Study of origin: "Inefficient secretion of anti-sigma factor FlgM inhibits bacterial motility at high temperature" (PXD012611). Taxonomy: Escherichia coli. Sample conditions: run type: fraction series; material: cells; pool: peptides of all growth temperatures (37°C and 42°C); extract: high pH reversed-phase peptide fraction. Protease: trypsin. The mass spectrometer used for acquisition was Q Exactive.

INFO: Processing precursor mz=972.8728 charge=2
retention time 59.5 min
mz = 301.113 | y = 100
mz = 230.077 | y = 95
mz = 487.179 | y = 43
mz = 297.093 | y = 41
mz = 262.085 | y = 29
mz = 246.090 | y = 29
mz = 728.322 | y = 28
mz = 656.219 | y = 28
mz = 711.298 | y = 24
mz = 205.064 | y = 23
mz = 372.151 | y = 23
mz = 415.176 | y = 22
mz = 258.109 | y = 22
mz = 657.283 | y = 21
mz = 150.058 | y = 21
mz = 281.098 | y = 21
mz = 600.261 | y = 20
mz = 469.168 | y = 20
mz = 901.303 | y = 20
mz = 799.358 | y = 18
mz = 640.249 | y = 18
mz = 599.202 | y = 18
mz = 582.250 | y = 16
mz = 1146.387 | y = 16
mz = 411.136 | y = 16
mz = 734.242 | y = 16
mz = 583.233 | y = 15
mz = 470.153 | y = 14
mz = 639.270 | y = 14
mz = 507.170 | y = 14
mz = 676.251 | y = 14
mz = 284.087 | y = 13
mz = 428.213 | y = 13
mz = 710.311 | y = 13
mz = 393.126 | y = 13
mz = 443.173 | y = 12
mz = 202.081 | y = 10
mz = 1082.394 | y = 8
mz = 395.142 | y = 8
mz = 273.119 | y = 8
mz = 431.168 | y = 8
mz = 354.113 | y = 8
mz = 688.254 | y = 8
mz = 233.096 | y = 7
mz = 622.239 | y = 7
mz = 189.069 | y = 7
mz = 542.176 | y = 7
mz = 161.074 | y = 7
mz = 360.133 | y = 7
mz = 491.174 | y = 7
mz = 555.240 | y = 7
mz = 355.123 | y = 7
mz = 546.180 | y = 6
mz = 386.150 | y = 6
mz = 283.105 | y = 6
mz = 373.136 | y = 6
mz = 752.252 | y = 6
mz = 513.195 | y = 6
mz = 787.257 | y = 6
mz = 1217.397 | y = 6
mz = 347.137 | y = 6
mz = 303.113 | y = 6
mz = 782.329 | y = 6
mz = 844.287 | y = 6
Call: NDAADLGAAGGMGGMGGMGGMM(+15.99)
Confidence in the match: fair
Not ruled out: NDAADLGAAGGMGGMGGMGGM(+15.99)M (speculative)
Organism: Escherichia coli
Observed mass: 1943.731 Da
Marked peaks for the first candidate: y2 = 297.09, y3 = 354.11, y4 = 411.14, y5 = 542.18, y6 = 599.20, y7 = 656.22, y8 = 787.26, y9 = 844.29, y10 = 901.30, y13 = 1146.39, b2 = 230.08, b3 = 301.11, b4 = 372.15, b5 = 487.18, b6 = 600.26, b7 = 657.28, b8 = 728.32, b9 = 799.36, y2-CH4SO = 233.10, y4-CH4SO = 347.14, y4-H2O = 393.13, y13-CH4SO = 1082.39, b3-H2O = 283.11, b3-NH3 = 284.09, b4-NH3 = 355.12, b5-H2O = 469.17, b5-NH3 = 470.15, b6-H2O = 582.25, b6-NH3 = 583.23, b7-H2O = 639.27, b8-H2O = 710.31, b8-NH3 = 711.30, b9-NH3 = 782.33, a2 = 202.08, a3 = 273.12, GM-CO internal = 161.07, GM internal = 189.07, GGM internal = 246.09, DAA internal = 258.11, GGMG internal = 303.11, DAAD internal = 373.14